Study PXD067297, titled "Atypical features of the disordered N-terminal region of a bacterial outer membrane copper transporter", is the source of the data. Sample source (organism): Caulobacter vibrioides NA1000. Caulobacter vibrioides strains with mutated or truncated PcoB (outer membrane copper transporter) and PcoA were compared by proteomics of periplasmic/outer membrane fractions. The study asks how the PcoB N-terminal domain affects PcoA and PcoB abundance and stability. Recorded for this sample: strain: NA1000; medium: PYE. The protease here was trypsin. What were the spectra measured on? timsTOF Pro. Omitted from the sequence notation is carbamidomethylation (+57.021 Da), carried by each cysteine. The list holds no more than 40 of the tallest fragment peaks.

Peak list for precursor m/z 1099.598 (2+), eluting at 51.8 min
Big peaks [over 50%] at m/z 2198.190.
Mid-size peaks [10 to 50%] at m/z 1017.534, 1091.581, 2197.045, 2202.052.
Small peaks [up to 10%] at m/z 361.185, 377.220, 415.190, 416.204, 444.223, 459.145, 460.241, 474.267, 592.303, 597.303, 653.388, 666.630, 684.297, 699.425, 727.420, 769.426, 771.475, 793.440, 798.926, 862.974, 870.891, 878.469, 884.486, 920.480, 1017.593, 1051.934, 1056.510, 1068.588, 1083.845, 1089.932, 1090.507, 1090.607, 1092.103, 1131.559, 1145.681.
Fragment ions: [(2198.190, "p"), (1017.534, "y10"), (592.303, "y5"), (474.267, "b4"), (862.974, "y17 2+"), (361.185, "b3"), (920.480, "y9"), (1090.607, "p-H2O 2+"), (727.420, "b7"), (377.220, "y3"), (1131.559, "y11")]
First choice: VNFLGPVQVLNPGATVSQTTR [90%]
Modified residues: none
Chemical formula: C97H160N28O30
Source protein: Membrane protein insertase YidC (yidC, B8H1E8)
Termini: one end was not made by the enzyme
Residues whose order the peaks leave open: V1-F3, G5-V7, Q8-L10, G13-V16, S17-Q18, T19-R21